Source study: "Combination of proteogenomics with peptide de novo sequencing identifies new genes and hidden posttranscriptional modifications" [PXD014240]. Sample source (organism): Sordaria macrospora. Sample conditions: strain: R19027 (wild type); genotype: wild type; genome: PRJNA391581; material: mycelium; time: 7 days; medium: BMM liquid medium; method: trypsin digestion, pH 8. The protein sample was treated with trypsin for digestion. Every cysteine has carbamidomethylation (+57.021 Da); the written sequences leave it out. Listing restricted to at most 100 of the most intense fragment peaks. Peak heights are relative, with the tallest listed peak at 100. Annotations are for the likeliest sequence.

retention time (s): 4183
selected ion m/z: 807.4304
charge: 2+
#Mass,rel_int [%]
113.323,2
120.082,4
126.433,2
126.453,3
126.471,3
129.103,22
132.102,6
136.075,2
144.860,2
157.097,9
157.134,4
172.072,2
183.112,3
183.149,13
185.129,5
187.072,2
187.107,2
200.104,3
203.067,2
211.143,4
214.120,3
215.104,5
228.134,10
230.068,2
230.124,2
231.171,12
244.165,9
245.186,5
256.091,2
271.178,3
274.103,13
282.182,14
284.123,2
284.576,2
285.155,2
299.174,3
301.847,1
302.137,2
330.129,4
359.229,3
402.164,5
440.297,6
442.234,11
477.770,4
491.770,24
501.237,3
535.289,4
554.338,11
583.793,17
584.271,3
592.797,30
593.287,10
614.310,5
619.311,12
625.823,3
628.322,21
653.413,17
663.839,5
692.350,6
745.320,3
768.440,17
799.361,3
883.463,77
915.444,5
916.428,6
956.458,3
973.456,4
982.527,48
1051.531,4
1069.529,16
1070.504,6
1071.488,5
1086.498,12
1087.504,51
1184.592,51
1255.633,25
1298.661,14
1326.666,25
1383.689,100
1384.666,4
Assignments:
  132.102 y1
  231.171 y2
  359.229 y4
  440.297 b4
  554.338 b5
  653.413 b6
  768.440 b7
  883.463 b8
  442.234 b8^2
  982.527 b9
  491.770 b9^2
  535.289 b10^2
  1184.592 b11
  592.797 b11^2
  1255.633 b12
  628.322 b12^2
  1326.666 b13
  663.839 b13^2
  1383.689 b14
  692.350 b14^2
  614.310 y7-H2O
  583.793 b11-H2O^2
  619.311 b12-H2O^2
  129.103 internal-GV-CO
  157.097 internal-GV
  187.072 internal-DA
  187.107 internal-VS
  200.104 internal-AAG
  203.067 internal-SD
  214.120 internal-NV
  215.104 internal-VD
  228.134 internal-IN
  256.091 internal-SDA-H2O
  274.103 internal-SDA
  284.123 internal-DVS-H2O
  285.155 internal-GIN
  299.174 internal-AAGV
  302.137 internal-DVS
  330.129 internal-VDD
Candidates:
1) RLGINVDDVSDAAGVL [very strong]
Modifications: none | Formula: C68H116N20O25 | Calculated mass: 1612.8420 Da | Matched intensity: 71% | Bonds covered: 12 of 15 | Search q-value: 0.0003 | Organism: Sordaria macrospora | Precursor neutral mass: 1612.846 Da | Residues whose order the peaks leave open: R1-I4